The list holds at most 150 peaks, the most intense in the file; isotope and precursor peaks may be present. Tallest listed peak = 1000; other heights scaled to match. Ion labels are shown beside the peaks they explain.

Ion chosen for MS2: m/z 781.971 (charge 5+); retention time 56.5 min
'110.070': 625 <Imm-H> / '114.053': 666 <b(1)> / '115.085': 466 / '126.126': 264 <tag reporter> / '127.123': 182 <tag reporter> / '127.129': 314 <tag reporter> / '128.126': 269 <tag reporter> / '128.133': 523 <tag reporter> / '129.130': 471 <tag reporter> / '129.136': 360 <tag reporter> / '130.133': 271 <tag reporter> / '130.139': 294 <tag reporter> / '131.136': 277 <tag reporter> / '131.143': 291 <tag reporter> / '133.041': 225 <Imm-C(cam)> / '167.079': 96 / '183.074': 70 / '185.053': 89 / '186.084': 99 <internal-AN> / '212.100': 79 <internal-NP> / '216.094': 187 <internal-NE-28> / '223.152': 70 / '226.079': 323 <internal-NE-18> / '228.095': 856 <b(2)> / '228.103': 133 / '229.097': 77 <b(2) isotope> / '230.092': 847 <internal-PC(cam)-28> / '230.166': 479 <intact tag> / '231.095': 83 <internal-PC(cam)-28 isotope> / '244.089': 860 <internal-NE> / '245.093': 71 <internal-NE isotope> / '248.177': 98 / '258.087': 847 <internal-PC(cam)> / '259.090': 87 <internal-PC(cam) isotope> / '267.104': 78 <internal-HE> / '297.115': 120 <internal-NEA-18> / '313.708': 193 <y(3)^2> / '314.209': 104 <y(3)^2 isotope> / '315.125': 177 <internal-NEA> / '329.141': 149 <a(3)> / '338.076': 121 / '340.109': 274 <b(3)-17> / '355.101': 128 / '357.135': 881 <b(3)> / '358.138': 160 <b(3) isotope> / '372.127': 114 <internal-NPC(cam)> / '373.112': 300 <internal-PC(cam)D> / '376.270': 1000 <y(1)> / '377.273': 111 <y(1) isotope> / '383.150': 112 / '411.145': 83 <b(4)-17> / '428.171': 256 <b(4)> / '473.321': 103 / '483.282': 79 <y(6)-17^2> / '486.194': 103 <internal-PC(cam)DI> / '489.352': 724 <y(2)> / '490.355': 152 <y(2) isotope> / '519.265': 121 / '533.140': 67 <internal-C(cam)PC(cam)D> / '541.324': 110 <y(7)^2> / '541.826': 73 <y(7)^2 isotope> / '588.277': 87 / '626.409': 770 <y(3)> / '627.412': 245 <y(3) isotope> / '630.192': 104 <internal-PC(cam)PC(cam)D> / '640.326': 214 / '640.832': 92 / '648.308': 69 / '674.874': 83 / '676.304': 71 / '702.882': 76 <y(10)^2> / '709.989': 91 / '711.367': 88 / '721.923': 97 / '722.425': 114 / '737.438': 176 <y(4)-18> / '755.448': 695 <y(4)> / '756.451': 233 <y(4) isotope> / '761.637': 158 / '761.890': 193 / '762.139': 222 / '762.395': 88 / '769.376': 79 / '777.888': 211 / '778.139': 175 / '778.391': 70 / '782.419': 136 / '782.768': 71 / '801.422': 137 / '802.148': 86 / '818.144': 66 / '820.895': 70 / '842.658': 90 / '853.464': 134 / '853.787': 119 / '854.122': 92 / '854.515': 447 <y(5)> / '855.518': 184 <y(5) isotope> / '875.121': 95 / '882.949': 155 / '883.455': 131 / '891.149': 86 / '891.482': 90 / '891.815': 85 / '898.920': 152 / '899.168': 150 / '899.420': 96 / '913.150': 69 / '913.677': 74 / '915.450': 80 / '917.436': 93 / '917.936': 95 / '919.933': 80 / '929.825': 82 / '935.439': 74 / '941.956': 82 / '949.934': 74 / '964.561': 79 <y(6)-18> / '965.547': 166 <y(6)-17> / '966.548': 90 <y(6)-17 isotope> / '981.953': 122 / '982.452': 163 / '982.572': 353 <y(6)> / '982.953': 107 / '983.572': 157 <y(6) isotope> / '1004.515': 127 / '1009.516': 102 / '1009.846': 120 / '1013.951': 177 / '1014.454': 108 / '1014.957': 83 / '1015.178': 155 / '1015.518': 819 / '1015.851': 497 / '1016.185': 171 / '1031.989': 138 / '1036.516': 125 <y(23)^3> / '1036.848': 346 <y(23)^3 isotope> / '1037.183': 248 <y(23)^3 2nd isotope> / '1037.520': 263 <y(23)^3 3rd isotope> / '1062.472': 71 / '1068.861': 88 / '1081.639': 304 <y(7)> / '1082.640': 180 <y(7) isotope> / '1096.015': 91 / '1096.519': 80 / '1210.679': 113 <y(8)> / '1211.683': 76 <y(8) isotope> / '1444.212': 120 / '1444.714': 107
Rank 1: (ac)-ANEANPC(cam)PC(cam)DIGHK(tmt)LEYGGM(ox)GHEVQVEHIK(tmt)
Estimated probability: 90%
Mods: acetylation on the N-terminus, carbamidomethylation on C7, carbamidomethylation on C9, a TMT 6/10/11-plex tag on K14, oxidation on M20 and a TMT 6/10/11-plex tag on K30
Measured neutral mass: 3904.819 Da
Order not shown by the fragments: N5-C7, P8-M20, G21-H22

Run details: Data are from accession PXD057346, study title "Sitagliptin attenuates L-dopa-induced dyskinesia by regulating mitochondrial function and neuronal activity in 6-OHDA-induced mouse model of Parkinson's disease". Sample species: Mus musculus. The peptides result from digestion with trypsin. Acquisition: HCD on Orbitrap Exploris 240.